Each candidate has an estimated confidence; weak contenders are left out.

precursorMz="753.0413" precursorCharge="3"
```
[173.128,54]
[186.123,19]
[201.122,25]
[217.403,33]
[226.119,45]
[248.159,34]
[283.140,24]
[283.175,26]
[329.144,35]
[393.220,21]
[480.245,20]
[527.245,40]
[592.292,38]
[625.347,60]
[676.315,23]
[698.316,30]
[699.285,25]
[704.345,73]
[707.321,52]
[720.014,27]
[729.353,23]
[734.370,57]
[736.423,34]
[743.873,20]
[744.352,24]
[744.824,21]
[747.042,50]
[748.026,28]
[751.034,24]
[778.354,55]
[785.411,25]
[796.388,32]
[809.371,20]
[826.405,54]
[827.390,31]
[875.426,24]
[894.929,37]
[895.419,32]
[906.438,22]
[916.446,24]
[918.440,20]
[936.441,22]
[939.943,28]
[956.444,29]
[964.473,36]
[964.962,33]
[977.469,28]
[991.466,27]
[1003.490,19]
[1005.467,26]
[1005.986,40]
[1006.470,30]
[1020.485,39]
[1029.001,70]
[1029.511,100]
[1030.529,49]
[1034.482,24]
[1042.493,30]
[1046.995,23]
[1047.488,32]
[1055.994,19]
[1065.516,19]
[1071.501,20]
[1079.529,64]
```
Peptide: VTEGQQERLERQHWTMTK
Chance of being right: 0.90
Competing matches: n/a
Molecular formula: C95H153N31O31S
Calculated mass: 2256.1069 Da
Backbone bonds with an ion: 8 of 17
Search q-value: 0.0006
Fragment assignments:
- 173.128: a2+
- 201.122: b2+
- 248.159: y2+
- 480.245: y4+
- 720.014: y17+++
- 734.370: y11-H2O++
- 747.042: p-H2O+++
- 796.388: b13++
- 939.943: b15++
- 964.473: y15++
- 1005.467: b16++
- 1020.485: y16-NH3++
- 1029.001: y16++
- 1029.511: y16++ iso1
- 1046.995: b17-H2O++
- 1047.488: b17-NH3++
- 1055.994: b17++
- 1079.529: y17++

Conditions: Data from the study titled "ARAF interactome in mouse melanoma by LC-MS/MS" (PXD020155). Species: Mus musculus. The proteins underwent trypsin digestion. Run on Q Exactive HF-X, fragmented with HCD.